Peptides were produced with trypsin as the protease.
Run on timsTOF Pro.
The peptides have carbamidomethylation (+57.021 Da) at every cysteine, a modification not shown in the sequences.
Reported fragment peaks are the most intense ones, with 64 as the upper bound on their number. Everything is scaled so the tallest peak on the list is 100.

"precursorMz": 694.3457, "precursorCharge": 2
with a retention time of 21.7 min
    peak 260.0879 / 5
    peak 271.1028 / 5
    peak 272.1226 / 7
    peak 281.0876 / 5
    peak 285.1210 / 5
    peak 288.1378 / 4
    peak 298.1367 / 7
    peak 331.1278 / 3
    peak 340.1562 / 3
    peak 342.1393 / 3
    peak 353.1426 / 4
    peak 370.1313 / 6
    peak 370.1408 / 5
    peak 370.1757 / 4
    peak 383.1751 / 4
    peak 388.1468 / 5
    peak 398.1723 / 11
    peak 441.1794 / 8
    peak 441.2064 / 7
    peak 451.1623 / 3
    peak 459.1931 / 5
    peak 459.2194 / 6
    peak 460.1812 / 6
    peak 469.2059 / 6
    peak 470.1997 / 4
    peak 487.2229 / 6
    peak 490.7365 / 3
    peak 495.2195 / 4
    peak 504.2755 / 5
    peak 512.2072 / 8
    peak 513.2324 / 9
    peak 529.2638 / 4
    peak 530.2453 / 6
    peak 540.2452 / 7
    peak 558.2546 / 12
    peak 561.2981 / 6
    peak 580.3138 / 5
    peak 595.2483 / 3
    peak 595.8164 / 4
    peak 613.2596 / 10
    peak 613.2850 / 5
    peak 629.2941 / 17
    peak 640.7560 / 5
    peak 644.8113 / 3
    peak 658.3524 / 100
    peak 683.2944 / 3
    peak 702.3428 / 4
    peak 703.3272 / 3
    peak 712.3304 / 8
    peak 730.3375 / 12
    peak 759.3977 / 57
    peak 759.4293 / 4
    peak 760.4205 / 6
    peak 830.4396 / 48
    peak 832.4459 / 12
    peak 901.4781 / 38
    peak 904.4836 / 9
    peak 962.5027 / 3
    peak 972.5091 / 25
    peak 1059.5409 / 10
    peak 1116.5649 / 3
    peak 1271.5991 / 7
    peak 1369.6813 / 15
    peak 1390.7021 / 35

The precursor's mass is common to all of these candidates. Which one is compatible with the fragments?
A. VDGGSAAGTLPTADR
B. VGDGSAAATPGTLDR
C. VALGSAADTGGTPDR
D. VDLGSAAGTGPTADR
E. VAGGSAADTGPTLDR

B, namely VGDGSAAATPGTLDR.

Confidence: 99%
What each peak is: int. DGS at 260.0879; b(3)+ at 272.1226; int. DGSA at 331.1278; b(5)-H2O+ at 398.1723; a(6)+ at 459.2194; b(6)-H2O+ at 469.2059; b(6)+ at 487.2229; y(4)+ at 504.2755; b(7)-H2O+ at 540.2452; b(7)+ at 558.2546; y(5)+ at 561.2981; b(8)+ at 629.2941; y(14)++ at 644.8113; y(6)+ at 658.3524; a(9)+ at 702.3428; b(9)-H2O+ at 712.3304; b(9)+ at 730.3375; y(7)+ at 759.3977; y(8)+ at 830.4396; y(9)+ at 901.4781; y(10)+ at 972.5091; y(11)+ at 1059.5409; y(12)+ at 1116.5649; y(14)-NH3+ at 1271.5991